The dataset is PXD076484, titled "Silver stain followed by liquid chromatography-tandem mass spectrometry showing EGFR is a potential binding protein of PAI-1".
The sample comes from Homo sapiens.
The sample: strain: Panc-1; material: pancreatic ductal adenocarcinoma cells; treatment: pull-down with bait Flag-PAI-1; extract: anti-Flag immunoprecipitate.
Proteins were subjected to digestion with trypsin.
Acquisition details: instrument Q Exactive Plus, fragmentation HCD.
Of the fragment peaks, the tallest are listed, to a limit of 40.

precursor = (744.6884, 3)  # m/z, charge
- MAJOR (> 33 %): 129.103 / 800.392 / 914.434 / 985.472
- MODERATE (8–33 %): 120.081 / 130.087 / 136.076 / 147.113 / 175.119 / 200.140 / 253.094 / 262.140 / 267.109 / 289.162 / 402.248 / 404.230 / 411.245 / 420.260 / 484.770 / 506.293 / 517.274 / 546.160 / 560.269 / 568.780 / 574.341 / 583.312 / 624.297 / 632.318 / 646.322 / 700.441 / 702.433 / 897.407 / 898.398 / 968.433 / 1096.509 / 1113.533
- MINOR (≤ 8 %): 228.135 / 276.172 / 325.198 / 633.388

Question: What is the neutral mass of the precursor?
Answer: The neutral mass is 2231.043 Da, from (m/z − 1.00728) × 3.

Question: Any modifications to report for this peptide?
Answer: Yes. Modification entry: trioxidation on C9.

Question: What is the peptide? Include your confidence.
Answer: KFQGIKHEC[Trioxidation]QANGPEDLNR
Posterior probability: 90%

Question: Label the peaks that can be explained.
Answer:
mz,ion
120.08,immonium F
175.12,y1
200.14,int. LN-CO
228.14,int. LN
267.11,int. HE
276.17,b2
289.16,y2
402.25,y3
404.23,b3
411.25,b7-H2O^2+
484.77,b8^2+
517.27,y4
546.16,int. HEC[Trioxidation]Q
560.27,b9^2+
574.34,b5
624.30,b10^2+
646.32,y5
702.43,b6
800.39,y7
897.41,y8-NH3
914.43,y8
985.47,y9
1096.51,y10-NH3
1113.53,y10

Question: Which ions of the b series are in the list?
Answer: b2, b3, b5, b6, b8, b9 and b10.